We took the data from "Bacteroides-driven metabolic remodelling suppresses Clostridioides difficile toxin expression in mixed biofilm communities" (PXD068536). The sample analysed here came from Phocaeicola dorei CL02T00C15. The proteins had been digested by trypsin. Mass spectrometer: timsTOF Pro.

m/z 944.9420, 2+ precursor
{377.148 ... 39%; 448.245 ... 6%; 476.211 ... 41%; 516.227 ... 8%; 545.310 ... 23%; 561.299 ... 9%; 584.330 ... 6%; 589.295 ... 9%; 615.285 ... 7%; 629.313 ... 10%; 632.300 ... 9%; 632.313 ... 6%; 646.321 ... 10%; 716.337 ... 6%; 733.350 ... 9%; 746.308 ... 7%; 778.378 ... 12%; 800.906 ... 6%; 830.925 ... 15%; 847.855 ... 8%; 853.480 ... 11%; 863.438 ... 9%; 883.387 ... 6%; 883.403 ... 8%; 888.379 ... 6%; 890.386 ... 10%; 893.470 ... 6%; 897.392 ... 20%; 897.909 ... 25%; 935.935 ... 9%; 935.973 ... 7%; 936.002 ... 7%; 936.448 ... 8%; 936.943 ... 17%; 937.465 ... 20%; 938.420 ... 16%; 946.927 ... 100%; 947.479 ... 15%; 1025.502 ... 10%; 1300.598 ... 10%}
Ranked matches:
* FNDVLGSMYDTTPMLGK - 0.90
Monoisotopic mass: 1887.8747 Da | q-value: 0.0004 | From protein: SusD/RagB family nutrient-binding outer membrane lipoprotein (CE91St7_06580, A0A076IYF5) | Species: Phocaeicola dorei | Measured neutral mass: 1887.869 Da | Order taken from the database: F1-D3, Y9-T12, P13-K17
Ions assigned: y5 545.31, y9 1025.50, y12 1300.60, b3 377.15, b4 476.21, b5 589.30, b6 646.32, b7 733.35, b7-NH3 716.34, parent-H2O++ 935.94, parent-NH3++ 936.45, parent-NH3++ iso1 936.94